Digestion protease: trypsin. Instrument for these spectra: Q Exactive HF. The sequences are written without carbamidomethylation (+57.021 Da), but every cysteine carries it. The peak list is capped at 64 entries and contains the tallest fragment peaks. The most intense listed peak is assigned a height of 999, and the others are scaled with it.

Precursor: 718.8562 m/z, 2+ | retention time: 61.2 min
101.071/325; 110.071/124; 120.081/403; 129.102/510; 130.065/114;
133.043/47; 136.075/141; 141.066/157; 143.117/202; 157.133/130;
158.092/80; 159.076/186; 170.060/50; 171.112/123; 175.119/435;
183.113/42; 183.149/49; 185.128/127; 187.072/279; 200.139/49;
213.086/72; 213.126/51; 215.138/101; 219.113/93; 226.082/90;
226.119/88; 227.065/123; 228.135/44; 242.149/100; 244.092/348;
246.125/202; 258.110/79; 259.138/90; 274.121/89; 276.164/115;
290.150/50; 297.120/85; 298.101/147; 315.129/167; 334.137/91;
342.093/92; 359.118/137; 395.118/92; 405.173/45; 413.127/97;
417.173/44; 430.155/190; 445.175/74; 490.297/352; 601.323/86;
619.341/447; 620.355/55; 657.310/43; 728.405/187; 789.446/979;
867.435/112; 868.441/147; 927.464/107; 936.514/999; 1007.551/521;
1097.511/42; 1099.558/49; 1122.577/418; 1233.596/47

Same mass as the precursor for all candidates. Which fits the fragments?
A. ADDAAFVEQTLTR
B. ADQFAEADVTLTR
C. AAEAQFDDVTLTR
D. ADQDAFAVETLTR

D; ADQDAFAVETLTR. Matches among the b and y ions: 4 for A, 6 for B, 3 for C and 11 for D.

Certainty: 99%
Explained peaks: 936.514 = y(8); 789.446 = y(7); 1007.551 = y(9); 619.341 = y(5); 175.119 = y(1); 1122.577 = y(10); 120.081 = Imm-F; 490.297 = y(4); 244.092 = internal DQ; 101.071 = Imm-Q; 187.072 = b(2); 143.117 = internal AV-CO; 430.155 = b(4); 159.076 = a(2); 315.129 = b(3); 298.101 = b(3)-NH3; 359.118 = internal DQD; 171.112 = internal AV; 276.164 = y(2); 215.138 = internal TL; 413.127 = b(4)-NH3; 219.113 = internal AF; 334.137 = internal DAF; 259.138 = y(2)-NH3; 297.120 = b(3)-H2O; 158.092 = y(1)-NH3; 290.150 = internal AFA; 405.173 = internal DAFA